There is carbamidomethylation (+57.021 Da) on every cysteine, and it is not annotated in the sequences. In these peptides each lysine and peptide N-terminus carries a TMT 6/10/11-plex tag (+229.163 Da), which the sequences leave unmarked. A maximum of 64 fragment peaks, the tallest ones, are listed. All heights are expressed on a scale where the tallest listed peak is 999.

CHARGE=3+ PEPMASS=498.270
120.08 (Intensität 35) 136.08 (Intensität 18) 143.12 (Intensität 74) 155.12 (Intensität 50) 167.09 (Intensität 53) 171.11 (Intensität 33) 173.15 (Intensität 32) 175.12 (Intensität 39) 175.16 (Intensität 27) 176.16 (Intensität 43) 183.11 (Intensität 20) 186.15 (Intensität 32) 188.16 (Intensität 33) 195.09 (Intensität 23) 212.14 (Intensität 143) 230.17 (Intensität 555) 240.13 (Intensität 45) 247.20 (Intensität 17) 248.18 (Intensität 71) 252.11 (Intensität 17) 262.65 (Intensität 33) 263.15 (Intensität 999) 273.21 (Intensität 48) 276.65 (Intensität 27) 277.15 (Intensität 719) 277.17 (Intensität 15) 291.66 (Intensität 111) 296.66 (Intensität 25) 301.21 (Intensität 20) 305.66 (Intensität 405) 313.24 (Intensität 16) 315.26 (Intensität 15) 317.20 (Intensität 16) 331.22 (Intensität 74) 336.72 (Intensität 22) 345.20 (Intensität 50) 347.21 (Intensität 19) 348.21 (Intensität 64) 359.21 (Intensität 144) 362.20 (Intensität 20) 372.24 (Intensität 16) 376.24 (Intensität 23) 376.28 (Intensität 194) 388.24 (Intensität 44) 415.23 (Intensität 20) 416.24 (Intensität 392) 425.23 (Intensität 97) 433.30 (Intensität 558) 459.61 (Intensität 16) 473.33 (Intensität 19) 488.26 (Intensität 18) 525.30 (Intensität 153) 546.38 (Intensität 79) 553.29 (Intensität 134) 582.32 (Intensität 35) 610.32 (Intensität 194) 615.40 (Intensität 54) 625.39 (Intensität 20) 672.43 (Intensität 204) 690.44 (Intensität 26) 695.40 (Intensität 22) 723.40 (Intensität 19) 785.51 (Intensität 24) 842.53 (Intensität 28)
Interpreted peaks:
376.28 y1
433.30 y2
546.38 y3
359.21 b1
416.24 b2
553.29 b3
277.15 b3++
610.32 b4
305.66 b4++
723.40 b5
362.20 b5++
615.40 y4-H3PO4
672.43 y5-H3PO4
336.72 y5-H3PO4++
785.51 y6-H3PO4
842.53 y7-H3PO4
296.66 b4-H2O++
425.23 b7-H3PO4++
331.22 a1
388.24 a2
525.30 a3
582.32 a4
695.40 a5
143.12 GL-CO internal
167.09 GH-CO internal
171.11 GL internal
195.09 GH internal
252.11 GHG internal
230.17 tag ion
Proposed sequence: EGHGLGS[+79.9663]LGK
Confidence: 0.99
Backbone bonds with an ion: 8 of 9
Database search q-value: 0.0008
Protein's organism: Mus musculus
Neutral mass: 1491.788 Da
Order taken from the database: G6-S7

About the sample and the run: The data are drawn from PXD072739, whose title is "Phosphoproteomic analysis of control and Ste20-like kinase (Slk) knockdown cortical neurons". The analysed material came from Mus musculus. Conditions of this sample: material: cultured cortical neurons; time: 14-15 days in vitro; medium: Basal Medium Eagle with B-27, FBS, glucose, L-glutamine; extract: phosphopeptide enrichment; mixed conditions: control vector (channels 126-128C) and Slk knockdown shRNA (channels 129N-131). Protease used: trypsin. Instrument = Q Exactive; fragmentation = HCD.